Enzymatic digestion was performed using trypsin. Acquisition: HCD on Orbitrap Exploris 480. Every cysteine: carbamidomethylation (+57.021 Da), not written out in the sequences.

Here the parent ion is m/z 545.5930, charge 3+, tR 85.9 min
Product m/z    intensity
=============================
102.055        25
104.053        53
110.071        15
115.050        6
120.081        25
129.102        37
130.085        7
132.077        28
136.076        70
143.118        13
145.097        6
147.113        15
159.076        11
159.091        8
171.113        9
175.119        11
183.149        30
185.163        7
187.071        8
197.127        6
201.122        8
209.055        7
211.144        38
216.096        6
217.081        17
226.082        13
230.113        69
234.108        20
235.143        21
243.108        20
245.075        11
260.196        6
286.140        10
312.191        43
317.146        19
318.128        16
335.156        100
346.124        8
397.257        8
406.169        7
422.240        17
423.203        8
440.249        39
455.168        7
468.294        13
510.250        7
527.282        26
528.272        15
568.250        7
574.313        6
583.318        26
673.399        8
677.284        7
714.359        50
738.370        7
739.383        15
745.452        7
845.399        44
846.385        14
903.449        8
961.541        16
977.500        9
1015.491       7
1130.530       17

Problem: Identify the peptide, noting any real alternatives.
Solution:
- NQYVDGLMMDAHLK - 99%

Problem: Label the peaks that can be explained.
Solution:
mz,ion
104.053,immonium M
110.071,immonium H
129.102,y1-H2O
130.085,y1-NH3
136.076,immonium Y
147.113,y1
226.082,b2-NH3
243.108,b2
260.196,y2
286.140,internal DGL
397.257,y3
406.169,b3
423.203,y7²⁺
455.168,internal MDAH
468.294,y4
583.318,y5
677.284,b6
714.359,y6
845.399,y7
1130.530,y10

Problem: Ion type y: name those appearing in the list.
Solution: y1, y2, y3, y4, y5, y6, y7 and y10.